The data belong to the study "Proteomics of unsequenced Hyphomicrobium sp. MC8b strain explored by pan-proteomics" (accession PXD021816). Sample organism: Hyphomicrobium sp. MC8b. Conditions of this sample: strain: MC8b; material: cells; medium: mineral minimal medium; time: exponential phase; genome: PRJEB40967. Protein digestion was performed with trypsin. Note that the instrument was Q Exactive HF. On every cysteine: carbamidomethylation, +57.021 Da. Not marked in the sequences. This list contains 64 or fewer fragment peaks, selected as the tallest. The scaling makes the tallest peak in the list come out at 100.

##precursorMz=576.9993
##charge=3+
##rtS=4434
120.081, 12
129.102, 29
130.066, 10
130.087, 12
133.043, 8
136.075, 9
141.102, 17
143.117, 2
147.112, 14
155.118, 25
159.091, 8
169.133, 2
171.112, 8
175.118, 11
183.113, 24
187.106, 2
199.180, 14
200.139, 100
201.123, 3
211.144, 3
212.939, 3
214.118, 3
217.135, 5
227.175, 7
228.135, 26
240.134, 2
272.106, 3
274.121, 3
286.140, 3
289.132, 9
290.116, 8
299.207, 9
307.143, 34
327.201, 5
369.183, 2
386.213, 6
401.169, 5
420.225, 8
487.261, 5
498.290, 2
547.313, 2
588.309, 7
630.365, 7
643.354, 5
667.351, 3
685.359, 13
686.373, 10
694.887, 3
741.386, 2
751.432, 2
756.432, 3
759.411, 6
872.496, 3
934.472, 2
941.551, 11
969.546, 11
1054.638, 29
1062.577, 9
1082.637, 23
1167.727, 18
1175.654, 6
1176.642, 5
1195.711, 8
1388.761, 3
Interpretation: NILGGVIFREPIICK - almost certain
Molecular formula: C79H133N21O20S; Monoisotopic mass: 1727.9756 Da; Explained intensity: 54%; Cleavages seen: 9 of 14; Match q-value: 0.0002; Observed mass: 1727.976 Da; Stretches of unproven order: N1-I2, G4-V6, F8-R9, P11-I12
Ion assignments:
ion	m/z
F immonium	120.081
y1-H2O	129.102
y1-NH3	130.087
C(cam) immonium	133.043
internal LG-CO	143.117
y1	147.112
internal LG	171.112
internal IL-CO	199.180
a2	200.139
internal PI	211.144
internal GGV	214.118
internal IL	227.175
b2	228.135
internal IC	274.121
y2-H2O	289.132
y2-NH3	290.116
y2	307.143
internal LGGV	327.201
y3	420.225
y5	630.365
y12-NH3++	686.373
y12++	694.887
y6-H2O	741.386
y13++	751.432
y6	759.411
y8	1062.577
y9	1175.654
y12	1388.761